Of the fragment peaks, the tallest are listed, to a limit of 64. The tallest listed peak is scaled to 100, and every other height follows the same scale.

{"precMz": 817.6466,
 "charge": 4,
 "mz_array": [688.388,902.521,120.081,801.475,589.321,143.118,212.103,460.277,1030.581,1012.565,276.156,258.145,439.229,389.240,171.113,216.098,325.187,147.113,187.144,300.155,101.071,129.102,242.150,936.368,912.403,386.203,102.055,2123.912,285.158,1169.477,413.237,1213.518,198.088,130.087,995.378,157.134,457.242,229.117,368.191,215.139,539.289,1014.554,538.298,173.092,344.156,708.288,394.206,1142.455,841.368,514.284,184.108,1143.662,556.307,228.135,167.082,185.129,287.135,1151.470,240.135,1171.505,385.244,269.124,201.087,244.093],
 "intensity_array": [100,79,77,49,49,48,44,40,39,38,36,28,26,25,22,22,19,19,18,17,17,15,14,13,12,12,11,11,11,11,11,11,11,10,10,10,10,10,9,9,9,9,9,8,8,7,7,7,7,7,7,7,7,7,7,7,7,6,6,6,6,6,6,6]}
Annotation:
147.113 y1
276.156 y2
389.240 y3
460.277 y4
589.321 y5
688.388 y6
801.475 y7
902.521 y8
1030.581 y9
1143.662 y10
171.113 b2
285.158 b3
386.203 b4
457.242 b5
556.307 b6
1213.518 b13
129.102 y1-H2O
130.087 y1-NH3
258.145 y2-H2O
1012.565 y9-H2O
368.191 b4-H2O
439.229 b5-H2O
538.298 b6-H2O
539.289 b6-NH3
143.118 a2
157.134 int AL-CO
173.092 int TA
184.108 int PN-CO
185.129 int AL
187.144 int TI-CO
198.088 int NT-H2O
201.087 int EA
212.103 int PN
215.139 int TI
216.098 int NT
228.135 int LN
229.117 int VE
242.150 int LQ
244.093 int NE
269.124 int NTA-H2O
287.135 int NTA
300.155 int VEA
325.187 int PNL
413.237 int IVEA
101.071 immonium Q
102.055 immonium E
120.081 immonium F
Best candidate: GLNTAVGDEGGFAPNLGSNEEALQTIVEAIEK and an aluminium ion in place of three protons (+23.958 Da), position not fixed by the fragments
Est. probability: 90%
Source protein: Enolase (eno, P37869) | Taxon: Bacillus subtilis | Precursor neutral mass: 3266.557 Da

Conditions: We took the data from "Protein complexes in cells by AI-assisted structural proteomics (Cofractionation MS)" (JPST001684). This one is from Bacillus subtilis subsp. subtilis str. 168. Conditions of this sample: strain: 168. The proteins underwent trypsin digestion. Instrument for these spectra: Q Exactive.